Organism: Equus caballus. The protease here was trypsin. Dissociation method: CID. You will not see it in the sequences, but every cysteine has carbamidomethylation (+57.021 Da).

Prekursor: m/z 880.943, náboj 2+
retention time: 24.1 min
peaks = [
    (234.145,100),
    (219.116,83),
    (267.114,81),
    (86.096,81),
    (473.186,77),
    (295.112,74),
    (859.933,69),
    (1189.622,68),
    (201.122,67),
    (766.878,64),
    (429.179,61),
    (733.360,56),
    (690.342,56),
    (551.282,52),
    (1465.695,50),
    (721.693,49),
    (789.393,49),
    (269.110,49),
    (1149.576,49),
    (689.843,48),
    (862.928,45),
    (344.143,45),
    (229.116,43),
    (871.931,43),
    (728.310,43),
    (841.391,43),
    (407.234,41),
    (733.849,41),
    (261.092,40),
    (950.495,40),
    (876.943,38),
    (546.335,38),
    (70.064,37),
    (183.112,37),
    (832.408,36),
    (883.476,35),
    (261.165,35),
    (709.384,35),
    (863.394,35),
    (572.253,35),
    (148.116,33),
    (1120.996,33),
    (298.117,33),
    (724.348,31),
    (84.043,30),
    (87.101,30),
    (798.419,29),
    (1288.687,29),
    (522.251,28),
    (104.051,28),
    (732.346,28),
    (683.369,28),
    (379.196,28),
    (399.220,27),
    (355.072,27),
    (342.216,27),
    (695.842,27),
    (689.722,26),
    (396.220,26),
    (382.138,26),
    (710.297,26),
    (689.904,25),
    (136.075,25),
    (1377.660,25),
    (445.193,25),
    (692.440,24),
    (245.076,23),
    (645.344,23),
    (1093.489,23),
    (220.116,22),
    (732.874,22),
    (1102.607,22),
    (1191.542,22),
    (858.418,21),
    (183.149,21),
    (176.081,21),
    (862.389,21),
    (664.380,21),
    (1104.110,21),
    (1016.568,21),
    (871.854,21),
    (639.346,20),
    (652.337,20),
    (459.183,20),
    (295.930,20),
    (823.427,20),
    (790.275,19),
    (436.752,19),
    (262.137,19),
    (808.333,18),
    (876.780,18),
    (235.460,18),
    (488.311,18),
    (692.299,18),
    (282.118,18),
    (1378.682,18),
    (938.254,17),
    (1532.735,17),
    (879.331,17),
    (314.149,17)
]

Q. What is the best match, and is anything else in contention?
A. DIDEVSSLLHTSVMSK
Match probability: 99%

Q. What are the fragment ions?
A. 84.043 -> imm E-H2O, 86.096 -> imm L/I, 104.051 -> imm M, 201.122 -> a2, 229.116 -> b2, 234.145 -> y2, 344.143 -> b3, 445.193 -> a4, 473.186 -> b4, 551.282 -> y5, 572.253 -> b5, 652.337 -> y6, 689.843 -> b13-H2O^2+, 690.342 -> b13-H2O^2+ isotope, 709.384 -> y13^2+, 728.310 -> b7-H2O, 766.878 -> y14^2+, 789.393 -> y7, 823.427 -> y15^2+, 841.391 -> b8-H2O, 871.931 -> p-H2O^2+, 1102.607 -> y10, 1189.622 -> y11, 1288.687 -> y12, 1378.682 -> b13-H2O, 1532.735 -> y14

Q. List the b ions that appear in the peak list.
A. b2, b3, b4 and b5.

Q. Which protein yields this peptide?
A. T-complex protein 1 subunit theta (CCT8, A0A9L0T8Z9), residues 156 to 171.